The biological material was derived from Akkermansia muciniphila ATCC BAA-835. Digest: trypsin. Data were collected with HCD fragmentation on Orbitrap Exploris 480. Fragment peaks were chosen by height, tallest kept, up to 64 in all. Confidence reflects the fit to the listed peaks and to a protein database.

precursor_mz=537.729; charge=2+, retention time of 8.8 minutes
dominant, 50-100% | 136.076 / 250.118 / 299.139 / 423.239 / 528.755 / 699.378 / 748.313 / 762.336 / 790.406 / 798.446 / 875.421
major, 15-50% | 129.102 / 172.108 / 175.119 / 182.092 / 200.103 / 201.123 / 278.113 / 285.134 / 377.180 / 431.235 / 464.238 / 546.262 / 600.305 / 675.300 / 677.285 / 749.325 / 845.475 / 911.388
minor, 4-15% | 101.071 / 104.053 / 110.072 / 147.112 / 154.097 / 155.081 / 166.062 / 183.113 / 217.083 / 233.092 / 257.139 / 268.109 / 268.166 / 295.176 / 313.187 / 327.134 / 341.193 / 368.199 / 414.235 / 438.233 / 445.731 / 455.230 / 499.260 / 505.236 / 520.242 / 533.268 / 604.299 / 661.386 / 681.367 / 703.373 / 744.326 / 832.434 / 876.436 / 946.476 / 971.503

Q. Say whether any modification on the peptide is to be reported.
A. No modification to report.

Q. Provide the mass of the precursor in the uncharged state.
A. Taking the proton mass 1.00728 off the m/z and then multiplying by 2 gives 1073.443 Da.

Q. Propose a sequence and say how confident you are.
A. YYAGDNSER
Posterior probability: 0.99
Close rivals: none

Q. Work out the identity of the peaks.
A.
175.119: y1
505.236: y4
677.285: y6
911.388: y8
327.134: b2
299.139: a2
136.076: imm. Y
Further peaks fit a co-eluting peptide: NYVVTGTHGK, 2+, precursor 538.28. Ions: y1 147.112, b2 278.113, y3 341.193, b3 377.180, y5 499.260, y7 699.378, y8 798.446